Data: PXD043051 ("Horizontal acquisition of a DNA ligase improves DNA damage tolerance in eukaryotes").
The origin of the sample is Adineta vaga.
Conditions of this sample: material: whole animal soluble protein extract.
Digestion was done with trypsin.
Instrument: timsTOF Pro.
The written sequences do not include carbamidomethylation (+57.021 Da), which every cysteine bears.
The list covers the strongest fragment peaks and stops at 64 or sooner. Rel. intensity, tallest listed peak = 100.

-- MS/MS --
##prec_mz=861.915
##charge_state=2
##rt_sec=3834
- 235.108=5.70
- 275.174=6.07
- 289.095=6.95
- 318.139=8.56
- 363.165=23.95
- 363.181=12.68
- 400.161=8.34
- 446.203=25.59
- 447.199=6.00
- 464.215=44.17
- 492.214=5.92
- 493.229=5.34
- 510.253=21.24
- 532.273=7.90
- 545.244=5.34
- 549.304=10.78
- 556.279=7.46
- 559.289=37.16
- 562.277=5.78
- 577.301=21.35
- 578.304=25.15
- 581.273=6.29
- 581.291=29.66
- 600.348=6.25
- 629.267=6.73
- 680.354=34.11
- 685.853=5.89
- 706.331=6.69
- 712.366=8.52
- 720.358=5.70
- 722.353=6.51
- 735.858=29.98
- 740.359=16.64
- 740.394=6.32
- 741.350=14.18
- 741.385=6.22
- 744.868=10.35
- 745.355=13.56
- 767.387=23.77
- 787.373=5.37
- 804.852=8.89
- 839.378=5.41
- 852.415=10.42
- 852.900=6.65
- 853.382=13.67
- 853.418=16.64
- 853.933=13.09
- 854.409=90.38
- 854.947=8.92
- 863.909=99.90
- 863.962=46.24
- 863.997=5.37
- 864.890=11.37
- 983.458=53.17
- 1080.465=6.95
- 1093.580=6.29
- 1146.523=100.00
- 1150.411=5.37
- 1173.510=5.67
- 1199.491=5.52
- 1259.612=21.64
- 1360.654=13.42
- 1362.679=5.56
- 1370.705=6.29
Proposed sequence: AYQTLYESSVAFGMR
Confidence: almost certain, 99%
PTMs: none | Formula: C77H115N19O24S | Calculated mass: 1721.8083 Da | Backbone bonds with an ion: 11 of 14 | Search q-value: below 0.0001 | Stretches of unproven order: A1-Y2, G13-R15
Annotated peaks: 1146.523 (y10) | 854.409 (y8) | 983.458 (y9) | 464.215 (b4) | 559.289 (b5-H2O) | 680.354 (y6) | 735.858 (y13-H2O²⁺) | 581.291 (y5) | 446.203 (b4-H2O) | 363.165 (b3) | 767.387 (y7) | 1259.612 (y11) | 577.301 (b5) | 510.253 (y4) | 740.359 (b6) | 853.382 (precursor-NH3²⁺) | 1360.654 (b12) | 363.181 (y3) | 549.304 (a5) | 744.868 (y13²⁺) | 712.366 (a6) | 852.900 (precursor-H2O²⁺) | 722.353 (b6-H2O) | 235.108 (b2) | 493.229 (y4-NH3)